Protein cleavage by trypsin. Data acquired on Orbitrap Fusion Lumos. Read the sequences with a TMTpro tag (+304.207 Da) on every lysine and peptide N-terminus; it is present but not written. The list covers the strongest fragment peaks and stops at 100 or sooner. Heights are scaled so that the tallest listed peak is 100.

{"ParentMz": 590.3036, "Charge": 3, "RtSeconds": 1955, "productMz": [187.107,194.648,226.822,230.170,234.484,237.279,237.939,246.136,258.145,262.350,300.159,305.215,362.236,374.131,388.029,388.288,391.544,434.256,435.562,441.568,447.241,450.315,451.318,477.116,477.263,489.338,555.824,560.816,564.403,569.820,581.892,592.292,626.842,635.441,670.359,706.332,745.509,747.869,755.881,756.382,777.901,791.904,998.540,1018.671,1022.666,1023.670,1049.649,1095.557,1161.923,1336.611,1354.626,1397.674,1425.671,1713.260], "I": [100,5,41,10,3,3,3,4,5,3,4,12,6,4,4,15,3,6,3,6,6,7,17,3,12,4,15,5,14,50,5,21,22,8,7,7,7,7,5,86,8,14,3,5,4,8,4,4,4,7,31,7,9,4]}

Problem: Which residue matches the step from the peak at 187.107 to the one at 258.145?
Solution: gap=71.038; residue=alanine (A); residue mass=71.037

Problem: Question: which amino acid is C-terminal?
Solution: Alanine, symbol A.

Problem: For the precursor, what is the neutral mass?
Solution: The value is 1767.889 Da, the product of (m/z − 1.00728) and 3.

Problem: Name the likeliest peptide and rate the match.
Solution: GDDNKNSGDAPA
Certainty: 99%

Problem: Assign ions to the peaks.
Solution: 187.11 y2, 258.15 y3, 362.24 b1, 477.26 b2, 592.29 b3, 706.33 b4, 569.82 b5^2, 626.84 b6^2, 670.36 b7^2, 756.38 b9^2, 791.90 b10^2, 560.82 b5-H2O^2, 747.87 b9-NH3^2, 374.13 int(NSGD), 305.22 intact tag

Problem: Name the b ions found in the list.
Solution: b1, b2, b3, b4, b5, b6, b7, b9 and b10.